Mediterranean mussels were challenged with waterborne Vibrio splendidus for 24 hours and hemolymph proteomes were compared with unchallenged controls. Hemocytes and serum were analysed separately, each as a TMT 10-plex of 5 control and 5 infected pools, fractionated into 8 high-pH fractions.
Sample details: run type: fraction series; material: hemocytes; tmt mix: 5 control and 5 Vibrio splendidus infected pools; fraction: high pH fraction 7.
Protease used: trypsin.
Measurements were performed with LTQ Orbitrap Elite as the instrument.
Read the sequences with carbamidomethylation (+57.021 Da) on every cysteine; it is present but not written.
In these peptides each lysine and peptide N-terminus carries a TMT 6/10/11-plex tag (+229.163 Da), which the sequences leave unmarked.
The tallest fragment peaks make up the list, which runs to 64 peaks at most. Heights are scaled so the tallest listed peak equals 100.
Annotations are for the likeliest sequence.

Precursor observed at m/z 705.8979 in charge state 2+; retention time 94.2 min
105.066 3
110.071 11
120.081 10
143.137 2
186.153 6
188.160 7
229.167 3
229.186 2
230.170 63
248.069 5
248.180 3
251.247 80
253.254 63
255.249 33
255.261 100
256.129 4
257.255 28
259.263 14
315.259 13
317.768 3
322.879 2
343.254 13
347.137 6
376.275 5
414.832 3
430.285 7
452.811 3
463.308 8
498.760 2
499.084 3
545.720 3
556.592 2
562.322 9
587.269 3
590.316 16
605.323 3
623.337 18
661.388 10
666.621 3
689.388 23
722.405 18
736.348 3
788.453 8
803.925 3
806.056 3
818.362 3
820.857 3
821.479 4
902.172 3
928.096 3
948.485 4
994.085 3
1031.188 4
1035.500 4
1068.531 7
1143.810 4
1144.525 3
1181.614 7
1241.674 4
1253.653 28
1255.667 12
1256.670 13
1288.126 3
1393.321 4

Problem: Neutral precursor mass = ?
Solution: In daltons, 1409.781, from (m/z − 1.00728) × 2.

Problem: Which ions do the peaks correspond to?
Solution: y(1)+ at 376.275; y(2)+ at 463.308; y(3)+ at 623.337; y(4)+ at 722.405; y(5)+ at 821.479; y(7)+ at 1068.531; b(1)+ at 343.254; b(2)+ at 430.285; b(3)+ at 590.316; b(4)+ at 689.388; b(5)+ at 788.453; b(6)+ at 948.485; y(3)-H2O+ at 605.323; a(1)+ at 315.259; a(3)+ at 562.322; a(4)+ at 661.388; internal SCV at 347.137; tag ion at 230.170

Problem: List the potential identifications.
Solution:
  LSCVVCSK (confidence 99%)

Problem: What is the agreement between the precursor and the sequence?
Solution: Calculated m/z: 705.8961; error: +2.6 ppm.

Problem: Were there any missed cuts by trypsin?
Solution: None present.